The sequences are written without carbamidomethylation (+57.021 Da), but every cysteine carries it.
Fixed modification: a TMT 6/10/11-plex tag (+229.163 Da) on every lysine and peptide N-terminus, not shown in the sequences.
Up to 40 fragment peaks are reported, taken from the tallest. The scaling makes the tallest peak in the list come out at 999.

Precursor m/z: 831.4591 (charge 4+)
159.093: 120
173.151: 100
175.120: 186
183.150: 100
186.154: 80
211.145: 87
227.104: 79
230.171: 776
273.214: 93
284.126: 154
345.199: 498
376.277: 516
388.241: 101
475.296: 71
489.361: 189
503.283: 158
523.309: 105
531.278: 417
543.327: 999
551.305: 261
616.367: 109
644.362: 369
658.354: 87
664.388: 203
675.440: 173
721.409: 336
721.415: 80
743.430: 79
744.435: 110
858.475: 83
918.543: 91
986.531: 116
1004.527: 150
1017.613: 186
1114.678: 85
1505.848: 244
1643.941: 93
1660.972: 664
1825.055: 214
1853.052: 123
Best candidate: SAYLGPEGVLAGVRPGVPLVDSSTIDPATVR
Estimated confidence: 0.90
Mods: only the fixed ones
Elemental formula: C145[13C]4H245N38[15N]O46
Calculated mass: 3321.8135 Da
Error: -1.9 ppm
Intensity explained: 43%
Backbone bonds with an ion: 9 of 30
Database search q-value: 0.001
Order not fixed by the main ion series: S1-A2, P6-G8, V9-V17, P18-I25, P27-V30
Matched peaks: 175.12 = y1, 230.17 = intact tag, 284.13 = GPE internal, 388.24 = b2, 523.31 = a3, 543.33 = y5, 551.31 = b3, 658.35 = y6, 664.39 = b4, 721.41 = b5, 1004.53 = b8, 1825.06 = a17, 1853.05 = b17

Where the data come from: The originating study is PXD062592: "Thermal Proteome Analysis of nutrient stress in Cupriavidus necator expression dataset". The sample comes from Cupriavidus necator H16. The sample: strain: H16; material: cells. Cleaved with trypsin. MS instrument: Q Exactive. Note that fragments of known charge are reported as if singly charged.